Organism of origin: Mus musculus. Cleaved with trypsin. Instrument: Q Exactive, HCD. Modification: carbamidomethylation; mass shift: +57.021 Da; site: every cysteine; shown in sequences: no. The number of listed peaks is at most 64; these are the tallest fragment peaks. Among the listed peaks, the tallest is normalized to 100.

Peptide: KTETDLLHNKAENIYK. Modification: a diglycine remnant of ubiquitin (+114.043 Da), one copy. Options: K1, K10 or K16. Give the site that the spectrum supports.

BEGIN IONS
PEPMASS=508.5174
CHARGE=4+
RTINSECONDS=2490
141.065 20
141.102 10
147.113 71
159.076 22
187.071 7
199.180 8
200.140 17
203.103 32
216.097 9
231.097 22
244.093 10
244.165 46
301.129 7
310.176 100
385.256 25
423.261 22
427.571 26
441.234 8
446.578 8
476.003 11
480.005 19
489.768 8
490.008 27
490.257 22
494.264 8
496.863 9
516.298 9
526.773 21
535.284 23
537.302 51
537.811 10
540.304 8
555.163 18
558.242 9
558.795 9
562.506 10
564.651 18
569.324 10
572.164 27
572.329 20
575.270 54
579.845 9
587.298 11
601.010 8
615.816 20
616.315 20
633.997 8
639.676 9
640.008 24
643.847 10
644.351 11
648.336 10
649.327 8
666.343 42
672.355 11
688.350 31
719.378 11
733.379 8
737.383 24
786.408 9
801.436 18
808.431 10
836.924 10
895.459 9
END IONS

The modification lies on K10, hence KTETDLLHNK(+114.04)AENIYK. Checked against y1+ at 147.113, y2+ at 310.176 and y5+ at 666.343: K10 fits, no fit for K16. y9++ at 615.816, b6+ at 688.350 and b7+ at 801.436: consistent with K10, not with K1.

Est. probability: 99%
Ions assigned:
mz,ion
147.11,y1+
203.10,int TE-CO
216.10,int EN-CO
231.10,int TE
244.09,int EN
310.18,y2+
423.26,y3+
490.26,y7++
526.77,b9++
537.30,y4+
558.24,b5-NH3+
575.27,b5+
615.82,y9++
616.32,y9++ isotope
648.34,y5-H2O+
649.33,y5-NH3+
666.34,y5+
672.36,y10++
688.35,b6+
719.38,y6-H2O+
737.38,y6+
786.41,y12++
801.44,b7+
836.92,y13++